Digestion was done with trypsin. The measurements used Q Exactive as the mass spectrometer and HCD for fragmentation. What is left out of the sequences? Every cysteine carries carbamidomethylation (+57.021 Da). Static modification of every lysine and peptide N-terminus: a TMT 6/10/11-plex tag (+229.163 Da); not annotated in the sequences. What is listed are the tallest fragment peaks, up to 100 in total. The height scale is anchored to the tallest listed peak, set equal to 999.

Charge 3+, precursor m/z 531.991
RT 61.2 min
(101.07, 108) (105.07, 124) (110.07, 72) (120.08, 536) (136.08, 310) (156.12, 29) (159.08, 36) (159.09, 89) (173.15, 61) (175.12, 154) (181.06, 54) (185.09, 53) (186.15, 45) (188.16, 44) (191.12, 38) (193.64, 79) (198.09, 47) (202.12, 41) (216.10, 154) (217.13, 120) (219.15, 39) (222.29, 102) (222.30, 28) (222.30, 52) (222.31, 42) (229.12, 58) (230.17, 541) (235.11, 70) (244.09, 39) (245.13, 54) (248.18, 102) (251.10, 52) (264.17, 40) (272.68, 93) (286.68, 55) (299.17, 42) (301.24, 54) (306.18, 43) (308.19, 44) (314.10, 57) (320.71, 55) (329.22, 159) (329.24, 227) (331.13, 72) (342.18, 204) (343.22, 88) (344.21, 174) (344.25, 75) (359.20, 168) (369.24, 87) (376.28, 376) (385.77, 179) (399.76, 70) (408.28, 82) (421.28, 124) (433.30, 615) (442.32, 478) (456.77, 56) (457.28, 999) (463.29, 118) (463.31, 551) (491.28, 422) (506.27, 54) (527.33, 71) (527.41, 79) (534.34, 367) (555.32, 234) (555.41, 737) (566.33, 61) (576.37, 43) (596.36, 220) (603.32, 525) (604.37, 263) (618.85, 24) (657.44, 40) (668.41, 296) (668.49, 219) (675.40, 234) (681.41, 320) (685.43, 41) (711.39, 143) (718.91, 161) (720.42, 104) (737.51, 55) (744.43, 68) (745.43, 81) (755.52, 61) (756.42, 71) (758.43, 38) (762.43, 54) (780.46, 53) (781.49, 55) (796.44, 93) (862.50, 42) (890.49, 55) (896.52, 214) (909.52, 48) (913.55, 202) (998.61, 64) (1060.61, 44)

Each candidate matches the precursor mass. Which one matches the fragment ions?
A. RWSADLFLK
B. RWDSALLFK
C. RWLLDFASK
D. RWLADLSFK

(C)

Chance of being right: 99%
Peak assignments:
* 120.08 = imm(F)
* 159.09 = imm(W)
* 193.64 = b1²⁺
* 230.17 = cleaved tag
* 286.68 = b2²⁺
* 343.22 = b3²⁺
* 376.28 = y1
* 399.76 = b4²⁺
* 457.28 = b5²⁺
* 463.31 = y2
* 534.34 = y3
* 555.32 = b2-NH3
* 566.33 = b7²⁺
* 657.44 = a3
* 668.41 = b3-NH3
* 681.41 = y4
* 685.43 = b3
* 781.49 = b4-NH3
* 796.44 = y5
* 896.52 = b5-NH3
* 909.52 = y6
* 913.55 = b5
* 1060.61 = b6
Probably mixed in: NFLASQVPFPSR, charge 3, m/z 531.30; its peaks: y1 175.12, y3 359.20, b2 491.28, y4 506.27, y5 603.32, b3 604.37, b4 675.40, b5 762.43, b6 890.49